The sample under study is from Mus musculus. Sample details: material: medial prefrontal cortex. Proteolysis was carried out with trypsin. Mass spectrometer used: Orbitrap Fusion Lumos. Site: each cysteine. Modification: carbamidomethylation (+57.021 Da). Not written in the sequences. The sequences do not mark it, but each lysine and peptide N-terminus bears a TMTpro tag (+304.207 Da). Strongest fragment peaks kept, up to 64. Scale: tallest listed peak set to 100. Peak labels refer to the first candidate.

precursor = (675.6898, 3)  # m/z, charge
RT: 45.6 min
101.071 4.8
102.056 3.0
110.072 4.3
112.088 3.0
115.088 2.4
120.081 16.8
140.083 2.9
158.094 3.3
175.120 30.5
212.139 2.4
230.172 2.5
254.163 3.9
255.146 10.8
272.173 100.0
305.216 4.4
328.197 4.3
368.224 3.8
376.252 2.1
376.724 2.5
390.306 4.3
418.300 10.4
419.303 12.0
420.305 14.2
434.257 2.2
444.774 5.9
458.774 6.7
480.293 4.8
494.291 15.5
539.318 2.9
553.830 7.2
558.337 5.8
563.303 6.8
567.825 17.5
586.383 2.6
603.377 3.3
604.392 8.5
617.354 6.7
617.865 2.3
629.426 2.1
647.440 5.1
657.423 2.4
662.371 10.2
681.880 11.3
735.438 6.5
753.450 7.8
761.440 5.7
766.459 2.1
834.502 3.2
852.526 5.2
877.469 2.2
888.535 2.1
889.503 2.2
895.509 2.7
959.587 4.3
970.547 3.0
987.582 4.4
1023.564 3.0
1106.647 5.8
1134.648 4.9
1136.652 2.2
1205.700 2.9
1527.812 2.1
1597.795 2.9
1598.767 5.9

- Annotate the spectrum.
  102.056  imm(E)
112.088  imm(R-NH3)
120.081  imm(F)
158.094  y1-NH3+
175.120  y1+
254.163  y2-H2O+
255.146  y2-NH3+
272.173  y2+
305.216  intact tag
328.197  b4-NH3++
376.724  b5-NH3++
458.774  b6++
494.291  b7++
558.337  b3-NH3+
567.825  b8++
617.354  b9++
681.880  b10++
970.547  b7-NH3+
987.582  b7+
1106.647  a8+
1134.648  b8+

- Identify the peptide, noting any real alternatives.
  RGGPPFAFVEFEDPR [almost certain]
Probably co-isolated: EEVVQLQEEVHLLR (3+, m/z 675.72): b2+ 563.303, b3+ 662.371, b4+ 761.440, y6+ 766.459, b5+ 889.503, y7+ 895.509, y8+ 1023.564, y9+ 1136.652